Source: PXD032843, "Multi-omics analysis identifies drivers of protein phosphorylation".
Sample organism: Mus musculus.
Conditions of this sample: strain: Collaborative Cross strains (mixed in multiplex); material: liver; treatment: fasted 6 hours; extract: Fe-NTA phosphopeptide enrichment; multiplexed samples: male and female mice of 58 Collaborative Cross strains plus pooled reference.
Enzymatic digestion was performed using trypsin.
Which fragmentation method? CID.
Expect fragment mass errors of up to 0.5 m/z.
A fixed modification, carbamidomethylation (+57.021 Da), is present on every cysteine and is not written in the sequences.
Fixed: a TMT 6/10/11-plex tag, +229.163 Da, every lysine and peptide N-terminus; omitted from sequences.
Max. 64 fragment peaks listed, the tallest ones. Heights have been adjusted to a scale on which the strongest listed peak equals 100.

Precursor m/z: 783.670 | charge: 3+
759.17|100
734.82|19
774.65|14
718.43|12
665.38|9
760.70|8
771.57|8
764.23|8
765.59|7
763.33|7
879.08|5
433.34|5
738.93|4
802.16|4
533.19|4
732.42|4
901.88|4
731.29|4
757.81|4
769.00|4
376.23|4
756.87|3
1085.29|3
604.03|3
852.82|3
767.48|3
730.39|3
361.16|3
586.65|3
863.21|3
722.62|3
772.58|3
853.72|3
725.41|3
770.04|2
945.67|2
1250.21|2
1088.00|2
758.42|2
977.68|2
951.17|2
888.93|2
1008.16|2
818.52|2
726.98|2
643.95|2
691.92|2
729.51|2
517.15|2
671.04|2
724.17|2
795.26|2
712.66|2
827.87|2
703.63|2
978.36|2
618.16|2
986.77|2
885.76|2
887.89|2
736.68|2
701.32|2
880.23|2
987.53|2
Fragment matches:
361.16  y2+
517.15  b3+
533.19  y4+
586.65  b10-H3PO4++
604.03  y5+
731.29  b5+
760.70  y14-H3PO4++
764.23  y6+
774.65  y13++
802.16  b6+
879.08  y7+
880.23  y7+ isotope
1008.16  y8+
1088.00  b18++
Likeliest peptide: STVTLAGDS(ph)EAEDCAGDWR (confidence 0.99)
Mods: phosphorylation on S9
Monoisotopic mass: 2347.9831 Da
Matched intensity: 19%
Backbone bonds with an ion: 10 of 18
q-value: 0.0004
Stretches of unproven order: S1-V3, T4-L5, G7-A11, G16-D17